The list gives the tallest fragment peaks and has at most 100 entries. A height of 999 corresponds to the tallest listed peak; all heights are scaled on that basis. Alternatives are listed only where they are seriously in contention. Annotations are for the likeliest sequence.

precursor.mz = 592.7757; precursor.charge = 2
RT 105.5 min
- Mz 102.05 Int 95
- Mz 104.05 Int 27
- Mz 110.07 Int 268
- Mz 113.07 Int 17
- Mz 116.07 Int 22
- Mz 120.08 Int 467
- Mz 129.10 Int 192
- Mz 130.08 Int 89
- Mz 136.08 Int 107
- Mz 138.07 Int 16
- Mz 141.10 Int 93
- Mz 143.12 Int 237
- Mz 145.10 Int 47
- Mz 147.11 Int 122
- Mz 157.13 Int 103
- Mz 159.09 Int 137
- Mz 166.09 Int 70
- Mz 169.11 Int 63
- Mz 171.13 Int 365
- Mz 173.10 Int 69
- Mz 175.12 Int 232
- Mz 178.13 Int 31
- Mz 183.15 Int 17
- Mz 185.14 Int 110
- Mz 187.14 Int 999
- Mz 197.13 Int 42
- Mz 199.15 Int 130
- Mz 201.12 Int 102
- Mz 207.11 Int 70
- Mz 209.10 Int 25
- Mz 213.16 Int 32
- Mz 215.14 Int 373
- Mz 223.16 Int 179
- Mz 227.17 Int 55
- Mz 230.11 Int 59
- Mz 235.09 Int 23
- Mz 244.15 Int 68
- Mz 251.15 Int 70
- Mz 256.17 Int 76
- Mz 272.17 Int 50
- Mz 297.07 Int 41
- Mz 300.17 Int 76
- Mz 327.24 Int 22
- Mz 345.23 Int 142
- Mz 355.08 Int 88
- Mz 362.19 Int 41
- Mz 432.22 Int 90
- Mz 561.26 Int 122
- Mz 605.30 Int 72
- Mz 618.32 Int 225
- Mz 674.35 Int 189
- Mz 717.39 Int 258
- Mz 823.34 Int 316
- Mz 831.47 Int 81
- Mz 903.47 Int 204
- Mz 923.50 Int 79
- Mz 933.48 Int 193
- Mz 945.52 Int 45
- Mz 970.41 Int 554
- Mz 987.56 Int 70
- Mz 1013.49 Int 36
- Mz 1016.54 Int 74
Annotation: {"175.12": "y1", "432.22": "y3", "561.26": "y4", "674.35": "y5", "823.34": "y6", "970.41": "y7", "215.14": "b2", "197.13": "b2-18", "187.14": "a2", "297.07": "int(FC(+45.99))", "102.05": "E immonium", "120.08": "F immonium"}
Ranked matches: {"TLFC(+45.99)LEQER": 0.99}
Chemical formula: C50H81N13O16S2
Theoretical neutral mass: 1183.5366 Da
Error: +0.2 ppm
Matched intensity: 42%
Bonds covered: 6 of 8
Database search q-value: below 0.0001
Organism: Gallus gallus
Precursor neutral mass: 1183.537 Da
Apparently also in the isolation window: VVGVLLGSWQK/2 at m/z 593.35, with y1 147.11, b3 256.17, y5 605.30, y7 831.47, y9 987.56

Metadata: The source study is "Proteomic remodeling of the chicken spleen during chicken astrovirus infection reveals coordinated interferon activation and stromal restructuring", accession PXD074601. The sample under study is from Gallus gallus. Experimental condition: strain: specific-pathogen-free White Leghorn; material: spleen; time: 4 days post-infection. Proteins were cut into peptides with trypsin. Mass spectrometer: Q Exactive.